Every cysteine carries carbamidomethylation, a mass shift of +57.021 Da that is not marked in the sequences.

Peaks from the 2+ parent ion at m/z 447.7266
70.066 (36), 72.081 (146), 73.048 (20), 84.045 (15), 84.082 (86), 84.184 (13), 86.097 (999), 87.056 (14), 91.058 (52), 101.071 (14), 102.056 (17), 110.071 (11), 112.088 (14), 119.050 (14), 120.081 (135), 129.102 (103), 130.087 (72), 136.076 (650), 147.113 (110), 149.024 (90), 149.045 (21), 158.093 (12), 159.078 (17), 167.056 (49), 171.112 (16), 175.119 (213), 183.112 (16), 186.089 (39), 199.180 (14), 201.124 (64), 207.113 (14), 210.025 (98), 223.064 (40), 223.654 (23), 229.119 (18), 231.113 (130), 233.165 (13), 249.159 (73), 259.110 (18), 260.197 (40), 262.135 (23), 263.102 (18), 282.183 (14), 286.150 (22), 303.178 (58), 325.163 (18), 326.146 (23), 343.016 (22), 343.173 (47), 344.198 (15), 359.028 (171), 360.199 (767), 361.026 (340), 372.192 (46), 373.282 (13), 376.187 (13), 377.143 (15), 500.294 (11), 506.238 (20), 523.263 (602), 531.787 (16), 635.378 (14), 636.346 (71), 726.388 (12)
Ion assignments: 175.119: y1 | 303.178: y2 | 360.199: y3 | 523.263: y4 | 262.135: y4^2 | 636.346: y5 | 259.110: b2 | 372.192: b3 | 158.093: y1-NH3 | 286.150: y2-NH3 | 343.173: y3-NH3 | 506.238: y4-NH3 | 84.045: a1 | 231.113: a2 | 344.198: a3 | 186.089: internal GQ | 86.097: imm. L/I | 101.071: imm. Q | 112.088: imm. R-NH3 | 120.081: imm. F | 136.076: imm. Y
Top candidate: [-17.0265]-QFLYGQR, probability 99%
Modifications: cyclisation to pyroglutamate on the N-terminus
Chemical formula: C42H59N11O11
Calculated mass: 893.4396 Da
Mass error: -1.0 ppm
Intensity explained: 66%
Bonds covered: 5 of 6
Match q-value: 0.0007
Precursor neutral mass: 893.439 Da
Order not shown by the fragments: Q1-F2

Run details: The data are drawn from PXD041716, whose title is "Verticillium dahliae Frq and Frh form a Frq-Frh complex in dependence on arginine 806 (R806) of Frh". Sample species: Verticillium dahliae JR2. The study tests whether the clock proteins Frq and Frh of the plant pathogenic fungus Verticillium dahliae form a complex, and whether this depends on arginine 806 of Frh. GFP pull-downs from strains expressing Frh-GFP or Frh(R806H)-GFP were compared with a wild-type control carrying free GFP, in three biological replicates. Sample details: strain: JR2; material: mycelium; medium: simulated xylem medium; time: 2 days; extract: GFP pull-down eluate. For digestion, trypsin was used. Recorded on Q Exactive HF. Fragment peaks have been charge-reduced to 1+ wherever their charge could be determined.